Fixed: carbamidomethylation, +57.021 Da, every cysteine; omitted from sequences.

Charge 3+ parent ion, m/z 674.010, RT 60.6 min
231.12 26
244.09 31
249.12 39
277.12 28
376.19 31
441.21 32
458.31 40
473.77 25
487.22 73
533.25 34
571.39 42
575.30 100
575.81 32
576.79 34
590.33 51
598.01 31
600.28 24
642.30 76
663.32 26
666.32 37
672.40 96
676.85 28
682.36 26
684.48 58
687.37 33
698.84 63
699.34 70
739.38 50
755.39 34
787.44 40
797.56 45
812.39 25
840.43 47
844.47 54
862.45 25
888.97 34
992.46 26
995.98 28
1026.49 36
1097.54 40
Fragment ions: 575.30 is y5, 787.44 is y7, 844.47 is y8, 840.43 is y17^2, 888.97 is y18^2, 244.09 is b2
Interpretation: DQPPVEAGDGPIGLVMAPTR
Chance of being right: 90%
Formula: C87H142N24O29S
Monoisotopic mass: 2019.0095 Da
Observed mass: 2019.008 Da
Stretches of unproven order: D1-Q2, P4-I12, L14-V15, M16-R20

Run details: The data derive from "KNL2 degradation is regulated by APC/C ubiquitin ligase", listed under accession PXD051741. Derived from Arabidopsis thaliana. Conditions of this sample: extract: IgG bead affinity purification, in-gel tryptic digest. Digestion: trypsin. Acquisition was done on maXis.